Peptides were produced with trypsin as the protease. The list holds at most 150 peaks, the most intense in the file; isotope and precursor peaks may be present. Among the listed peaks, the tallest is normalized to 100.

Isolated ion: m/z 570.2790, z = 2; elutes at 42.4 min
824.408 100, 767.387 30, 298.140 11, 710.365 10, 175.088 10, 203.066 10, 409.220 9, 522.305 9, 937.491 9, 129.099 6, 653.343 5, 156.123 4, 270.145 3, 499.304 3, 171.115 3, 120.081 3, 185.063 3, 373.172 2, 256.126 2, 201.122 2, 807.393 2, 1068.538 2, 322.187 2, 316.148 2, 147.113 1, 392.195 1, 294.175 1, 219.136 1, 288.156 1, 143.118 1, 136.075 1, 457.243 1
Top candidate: DSLGGGMISFR
Estimated confidence: 99%
Close rivals: n/a
PTMs: none
Monoisotopic mass: 1138.5441 Da
Matched intensity: 84%
Bonds covered: 8 of 10
Order not fixed by the main ion series: D1-S2, F10-R11
What each peak is:
322.19,y2 +FR
409.22,y3 +S
522.31,y4 +I
653.34,y5 +M
710.37,y6 +G
767.39,y7 +G
824.41,y8 +G
937.49,y9 +L
203.07,b2 +DS
316.15,b3 +L
373.17,b4 +G
392.20,y3-NH3
298.14,b3-H2O
288.16,a3
143.12,int LG-CO
171.12,int LG
201.12,int SL
120.08,imm. F